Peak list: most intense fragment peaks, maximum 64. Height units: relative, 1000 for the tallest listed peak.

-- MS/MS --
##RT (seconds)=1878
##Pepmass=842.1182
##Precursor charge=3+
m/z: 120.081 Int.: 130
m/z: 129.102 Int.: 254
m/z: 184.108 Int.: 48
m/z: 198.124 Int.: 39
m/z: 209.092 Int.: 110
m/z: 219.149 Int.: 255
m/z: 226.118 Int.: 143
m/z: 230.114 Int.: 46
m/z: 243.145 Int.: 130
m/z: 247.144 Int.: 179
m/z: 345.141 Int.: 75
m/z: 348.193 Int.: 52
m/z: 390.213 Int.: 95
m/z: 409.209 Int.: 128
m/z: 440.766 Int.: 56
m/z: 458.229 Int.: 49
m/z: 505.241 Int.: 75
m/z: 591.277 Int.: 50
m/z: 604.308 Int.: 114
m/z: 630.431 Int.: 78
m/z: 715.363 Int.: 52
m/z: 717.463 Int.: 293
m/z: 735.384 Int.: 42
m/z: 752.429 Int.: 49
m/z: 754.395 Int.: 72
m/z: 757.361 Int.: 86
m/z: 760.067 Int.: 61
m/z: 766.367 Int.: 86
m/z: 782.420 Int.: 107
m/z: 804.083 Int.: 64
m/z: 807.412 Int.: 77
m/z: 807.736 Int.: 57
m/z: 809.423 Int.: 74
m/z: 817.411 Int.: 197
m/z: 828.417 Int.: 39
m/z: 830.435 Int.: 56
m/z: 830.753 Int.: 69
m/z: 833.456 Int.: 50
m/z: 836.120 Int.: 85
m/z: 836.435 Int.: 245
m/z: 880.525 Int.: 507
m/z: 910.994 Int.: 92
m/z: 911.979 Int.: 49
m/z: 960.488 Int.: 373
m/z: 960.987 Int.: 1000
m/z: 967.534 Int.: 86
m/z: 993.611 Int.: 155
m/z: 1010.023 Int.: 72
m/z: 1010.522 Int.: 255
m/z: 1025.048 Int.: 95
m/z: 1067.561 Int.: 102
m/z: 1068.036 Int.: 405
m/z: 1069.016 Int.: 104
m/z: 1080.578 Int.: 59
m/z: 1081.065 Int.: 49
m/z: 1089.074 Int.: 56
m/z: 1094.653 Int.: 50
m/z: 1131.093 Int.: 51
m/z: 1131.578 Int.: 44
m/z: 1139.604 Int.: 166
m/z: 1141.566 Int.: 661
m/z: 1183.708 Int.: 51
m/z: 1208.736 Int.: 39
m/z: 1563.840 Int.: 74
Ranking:
#1 VFTQDIKEPEENTLYSTLLRK - confident, 99%
Modifications: none; Precursor error: +4.2 ppm; Matched intensity: 40%; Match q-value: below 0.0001; Source protein: Disulfide bond chaperones of the HSP33 family-like protein (Amuc_1025, B2UQW6); Protein positions: 104-124; Precursor neutral mass: 2523.333 Da
Explained peaks:
630.431 → y(5)
717.463 → y(6)
880.525 → y(7)
440.766 → y(7)^2+
993.611 → y(8)
1094.653 → y(9)
1563.840 → y(13)
782.420 → y(13)^2+
910.994 → y(15)^2+
967.534 → y(16)^2+
1025.048 → y(17)^2+
1089.074 → y(18)^2+
1139.604 → y(19)^2+
760.067 → y(19)^3+
247.144 → b(2)
348.193 → b(3)
591.277 → b(5)
766.367 → b(13)^2+
129.102 → y(1)-H2O
1131.093 → y(19)-NH3^2+
757.361 → b(13)-H2O^2+
219.149 → a(2)
836.120 → parent-H2O^3+
836.435 → parent-NH3^3+
345.141 → internal TQD
120.081 → Imm-F

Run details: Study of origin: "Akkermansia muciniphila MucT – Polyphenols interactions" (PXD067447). Species: Akkermansia muciniphila ATCC BAA-835. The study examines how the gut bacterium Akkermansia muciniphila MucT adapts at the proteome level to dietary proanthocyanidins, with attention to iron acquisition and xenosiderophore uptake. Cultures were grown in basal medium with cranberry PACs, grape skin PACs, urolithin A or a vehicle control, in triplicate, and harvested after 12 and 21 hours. Experimental condition: strain: MucT (ATCC BAA-835); material: cells; medium: basal medium; treatment: vehicle control; time: 12 h. The protease used was trypsin. Spectra from Orbitrap Exploris 480, fragmentation method HCD.